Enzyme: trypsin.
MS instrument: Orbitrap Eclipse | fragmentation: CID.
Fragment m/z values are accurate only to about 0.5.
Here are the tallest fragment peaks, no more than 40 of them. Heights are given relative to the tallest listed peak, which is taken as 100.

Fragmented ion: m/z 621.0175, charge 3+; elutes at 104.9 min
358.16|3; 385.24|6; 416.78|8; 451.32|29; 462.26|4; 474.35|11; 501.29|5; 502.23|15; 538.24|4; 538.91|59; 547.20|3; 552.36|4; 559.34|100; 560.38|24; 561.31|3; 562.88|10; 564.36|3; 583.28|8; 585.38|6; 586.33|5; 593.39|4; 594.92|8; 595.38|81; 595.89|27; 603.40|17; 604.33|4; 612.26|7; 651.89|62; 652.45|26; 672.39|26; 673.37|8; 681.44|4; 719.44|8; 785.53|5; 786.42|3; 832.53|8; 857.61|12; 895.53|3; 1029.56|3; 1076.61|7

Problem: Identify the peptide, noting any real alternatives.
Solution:
1. (tmtpro)-TEALLDELLPTWR | 99%

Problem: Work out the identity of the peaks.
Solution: b5²⁺ = 416.78; y3 = 462.26; b6²⁺ = 474.35; b7²⁺ = 538.91; y4 = 559.34; y4 isotope = 560.38; y9-H2O²⁺ = 562.88; b8²⁺ = 595.38; b9²⁺ = 651.89; y5 = 672.39; y5 isotope = 673.37; b4 = 719.44; y6 = 785.53; y6 isotope = 786.42; b5 = 832.53; y8 = 1029.56; b7 = 1076.61

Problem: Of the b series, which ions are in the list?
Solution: b4, b5, b6, b7, b8 and b9.

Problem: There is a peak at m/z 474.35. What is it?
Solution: m/z 474.35 is identified as b6²⁺, representing the first 6 residues (TEALLD), charge 2+.

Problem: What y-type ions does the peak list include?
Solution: y3, y4, y5, y6 and y8.